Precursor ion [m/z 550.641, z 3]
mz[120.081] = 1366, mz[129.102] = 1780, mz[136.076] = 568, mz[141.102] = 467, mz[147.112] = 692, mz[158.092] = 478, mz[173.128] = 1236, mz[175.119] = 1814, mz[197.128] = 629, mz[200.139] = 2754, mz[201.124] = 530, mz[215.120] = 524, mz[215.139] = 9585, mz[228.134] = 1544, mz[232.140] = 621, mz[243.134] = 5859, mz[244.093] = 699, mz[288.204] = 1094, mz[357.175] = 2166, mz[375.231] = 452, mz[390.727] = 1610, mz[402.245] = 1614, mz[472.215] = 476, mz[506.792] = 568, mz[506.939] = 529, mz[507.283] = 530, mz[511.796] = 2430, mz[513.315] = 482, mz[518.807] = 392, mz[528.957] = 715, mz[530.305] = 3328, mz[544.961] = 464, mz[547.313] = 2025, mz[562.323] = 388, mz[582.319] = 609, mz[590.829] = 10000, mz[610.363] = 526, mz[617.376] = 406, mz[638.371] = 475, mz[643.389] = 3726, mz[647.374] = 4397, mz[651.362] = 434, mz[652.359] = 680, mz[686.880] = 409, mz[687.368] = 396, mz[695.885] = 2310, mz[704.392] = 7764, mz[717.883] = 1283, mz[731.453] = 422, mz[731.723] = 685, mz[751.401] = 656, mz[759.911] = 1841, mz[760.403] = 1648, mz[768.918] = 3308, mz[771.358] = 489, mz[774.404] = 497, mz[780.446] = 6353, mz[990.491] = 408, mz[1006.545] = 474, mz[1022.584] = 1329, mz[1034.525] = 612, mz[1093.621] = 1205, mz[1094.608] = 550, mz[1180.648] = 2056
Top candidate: LENLSAK[GG]HLQNLR (confidence 0.99)
PTMs: a diglycine remnant of ubiquitin on K7
Chemical formula: C70H120N24O22
Monoisotopic mass: 1648.9009 Da
Share of listed intensity explained: 81%
Backbone bonds with an ion: 12 of 12
Protein: Toll-like receptor 13 (Tlr13, Q6R5N8)
Residues: 308-320
Organism: Mus musculus
Order not fixed by the main ion series: none
Identified fragments:
175.12 y(1)
288.20 y(2)
402.25 y(3)
530.31 y(4)
643.39 y(5)
780.45 y(6)
390.73 y(6)^2
1022.58 y(7)
511.80 y(7)^2
1093.62 y(8)
547.31 y(8)^2
1180.65 y(9)
590.83 y(9)^2
647.37 y(10)^2
704.39 y(11)^2
768.92 y(12)^2
243.13 b(2)
357.18 b(3)
158.09 y(1)-NH3
582.32 y(9)-NH3^2
638.37 y(10)-H2O^2
695.89 y(11)-NH3^2
759.91 y(12)-H2O^2
760.40 y(12)-NH3^2
990.49 b(8)-NH3
215.14 a(2)
544.96 parent-NH3^3
173.13 internal LS-CO
200.14 internal NL-CO
201.12 internal LS
228.13 internal NL
244.09 internal EN

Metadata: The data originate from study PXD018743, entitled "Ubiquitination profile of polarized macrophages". Sample species: Mus musculus. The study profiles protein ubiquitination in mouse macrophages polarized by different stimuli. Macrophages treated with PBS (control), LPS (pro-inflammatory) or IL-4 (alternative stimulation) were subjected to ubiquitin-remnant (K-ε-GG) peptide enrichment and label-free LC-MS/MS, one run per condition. Recorded for this sample: material: macrophages; treatment: interleukin-4; extract: K-ε-GG ubiquitin remnant peptide enrichment. Protein cleavage by trypsin. Mass spectrometer: Q Exactive. Fragmentation method: HCD.